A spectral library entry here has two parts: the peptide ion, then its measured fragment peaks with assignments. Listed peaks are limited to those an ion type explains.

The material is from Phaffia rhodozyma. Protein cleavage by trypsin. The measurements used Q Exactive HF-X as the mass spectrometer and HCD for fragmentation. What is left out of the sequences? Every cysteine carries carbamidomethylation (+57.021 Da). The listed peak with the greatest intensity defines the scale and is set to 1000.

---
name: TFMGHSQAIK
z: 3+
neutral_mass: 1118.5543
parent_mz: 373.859
MZ: [110.071, 120.081, 129.102, 130.086, 147.113, 221.128, 249.123, 260.197, 287.135, 342.195, 370.706, 436.226, 546.323, 740.405]
rel_int: [349, 878, 518, 474, 589, 1000, 93, 109, 79, 262, 177, 314, 222, 198]
assignment: ["imm. H", "imm. F", "y1-H2O", "y1-NH3", "y1", "a2", "b2", "y2", "internal SQA", "y6²⁺", "y7²⁺", "y8²⁺", "y5", "y7"]
Estimated confidence: 0.99